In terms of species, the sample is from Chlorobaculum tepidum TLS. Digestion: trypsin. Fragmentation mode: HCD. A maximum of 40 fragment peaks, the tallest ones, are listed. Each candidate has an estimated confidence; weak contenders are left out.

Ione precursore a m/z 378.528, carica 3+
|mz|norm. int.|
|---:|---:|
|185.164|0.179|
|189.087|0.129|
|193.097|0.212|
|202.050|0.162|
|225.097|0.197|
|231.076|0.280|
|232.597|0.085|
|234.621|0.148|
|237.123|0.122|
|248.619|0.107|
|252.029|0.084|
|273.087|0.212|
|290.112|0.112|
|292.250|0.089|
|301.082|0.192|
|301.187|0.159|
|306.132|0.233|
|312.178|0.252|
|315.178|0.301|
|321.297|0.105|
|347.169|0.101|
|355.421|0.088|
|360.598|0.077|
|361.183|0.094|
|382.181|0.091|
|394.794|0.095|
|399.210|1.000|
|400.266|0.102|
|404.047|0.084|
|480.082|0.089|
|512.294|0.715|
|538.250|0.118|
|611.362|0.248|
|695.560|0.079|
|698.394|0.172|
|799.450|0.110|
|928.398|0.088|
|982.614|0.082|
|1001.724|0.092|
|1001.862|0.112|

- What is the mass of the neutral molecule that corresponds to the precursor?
  Multiplying (m/z − 1.00728) by 3 gives a neutral mass of 1132.562 Da.

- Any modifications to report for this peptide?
  No reportable modification.

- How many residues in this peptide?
  Peptide length = 10 residues.

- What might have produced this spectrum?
  NGYTSVISHR
ID confidence: confident

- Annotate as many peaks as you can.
  y2 312.178; y3-17 382.181; y3 399.210; y4 512.294; y5 611.362; y6 698.394

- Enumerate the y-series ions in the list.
  y2, y3, y4, y5 and y6.

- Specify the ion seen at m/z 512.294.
  Ion: y4. m/z: 512.294. Corresponds to the last 4 residues (ISHR), charge 1+.

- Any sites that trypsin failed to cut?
  None were missed.